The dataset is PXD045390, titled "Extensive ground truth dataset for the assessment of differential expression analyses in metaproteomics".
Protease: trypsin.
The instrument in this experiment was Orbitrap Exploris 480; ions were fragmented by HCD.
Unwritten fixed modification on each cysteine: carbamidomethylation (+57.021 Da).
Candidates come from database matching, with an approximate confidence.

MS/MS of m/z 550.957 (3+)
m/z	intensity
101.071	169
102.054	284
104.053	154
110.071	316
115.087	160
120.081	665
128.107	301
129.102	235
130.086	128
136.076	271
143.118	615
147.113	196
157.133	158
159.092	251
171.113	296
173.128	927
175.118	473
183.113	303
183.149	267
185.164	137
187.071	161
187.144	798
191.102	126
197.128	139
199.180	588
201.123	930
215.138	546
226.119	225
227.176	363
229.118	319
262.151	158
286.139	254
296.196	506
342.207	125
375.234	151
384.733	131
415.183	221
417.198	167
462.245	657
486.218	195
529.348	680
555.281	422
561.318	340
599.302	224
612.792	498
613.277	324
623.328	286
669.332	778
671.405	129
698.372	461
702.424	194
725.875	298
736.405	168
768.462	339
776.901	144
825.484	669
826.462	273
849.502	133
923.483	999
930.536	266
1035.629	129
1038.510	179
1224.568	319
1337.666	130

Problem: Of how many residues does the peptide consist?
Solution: The peptide is 14 residues long.

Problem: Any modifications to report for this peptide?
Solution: No, none to report.

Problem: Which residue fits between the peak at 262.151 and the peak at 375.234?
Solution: For a gap of 113.083, the match is leucine or isoleucine (L/I), with residue mass 113.084.

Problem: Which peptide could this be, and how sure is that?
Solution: VTILDADPQHWISR, probability 0.99

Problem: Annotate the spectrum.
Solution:
imm(Q) 101.071
imm(H) 110.071
imm(W) 159.092
a2 173.128
y1 175.118
b2-H2O 183.113
internal DA 187.071
internal IL-CO 199.180
b2 201.123
internal PQ 226.119
internal IL 227.176
internal LD 229.118
y2 262.151
b3-H2O 296.196
y3 375.234
internal LDAD 415.183
y7^2 462.245
y9^2 555.281
y4 561.318
y10^2 612.792
y11^2 669.332
y5 698.372
y12^2 725.875
y7 923.483
y8 1038.510
y10 1224.568
y11 1337.666
Probable co-eluting peptide: ITSDISPIGPSNPLLK, 3+, precursor 551.31. Ions: y1 147.113, b2 215.138, b4 417.198, y6 671.405, y7 768.462, y8 825.484